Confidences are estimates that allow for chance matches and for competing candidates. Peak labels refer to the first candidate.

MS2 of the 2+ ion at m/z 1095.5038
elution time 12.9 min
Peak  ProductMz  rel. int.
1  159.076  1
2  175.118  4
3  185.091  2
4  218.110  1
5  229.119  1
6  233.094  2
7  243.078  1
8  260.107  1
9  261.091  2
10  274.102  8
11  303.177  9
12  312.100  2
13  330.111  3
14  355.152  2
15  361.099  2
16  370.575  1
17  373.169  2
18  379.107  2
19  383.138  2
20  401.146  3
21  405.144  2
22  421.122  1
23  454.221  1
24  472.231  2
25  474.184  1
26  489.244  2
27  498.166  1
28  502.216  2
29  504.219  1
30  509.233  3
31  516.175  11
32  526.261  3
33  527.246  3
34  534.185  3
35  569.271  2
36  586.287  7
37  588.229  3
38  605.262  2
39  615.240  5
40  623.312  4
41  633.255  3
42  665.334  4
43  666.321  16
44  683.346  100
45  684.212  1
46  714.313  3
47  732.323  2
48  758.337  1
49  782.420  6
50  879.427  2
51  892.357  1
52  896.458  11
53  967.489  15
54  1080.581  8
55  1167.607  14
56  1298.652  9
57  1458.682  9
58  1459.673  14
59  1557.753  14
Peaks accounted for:
159.076 → SA internal
175.118 → y1
233.094 → a2
243.078 → b2-H2O
260.107 → VC(+57.02) internal
261.091 → b2
274.102 → SAD internal
303.177 → y2
330.111 → b3-H2O
373.169 → SADV internal
401.146 → b4-H2O
405.144 → MSAD internal
489.244 → y4
509.233 → PPGEQ internal
516.175 → b5-H2O
534.185 → b5
569.271 → y5-NH3
586.287 → y5
605.262 → a6
615.240 → b6-H2O
633.255 → b6
665.334 → y6-H2O
666.321 → y6-NH3
683.346 → y6
714.313 → b7-H2O
732.323 → b7
782.420 → y7
879.427 → y8-NH3
892.357 → b8
896.458 → y8
967.489 → y9
1080.581 → y10
1167.607 → y11
1298.652 → y12
1458.682 → y13
1459.673 → y13 13C
1557.753 → y14
Likeliest peptide: EMSADVVC(+57.02)MSLANVPPGEQR
Probability correct: 0.99
Formula: C89H148N26O32S3 | Share of listed intensity explained: 89% | Bonds covered: 15 of 19 | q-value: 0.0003 | Order not fixed by the main ion series: E1-M2, S3-D5, G17-E18

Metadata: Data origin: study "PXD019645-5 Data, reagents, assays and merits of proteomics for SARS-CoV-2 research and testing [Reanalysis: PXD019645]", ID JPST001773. Proteolytic enzyme: trypsin. Mass spectrometer: Orbitrap Fusion Lumos.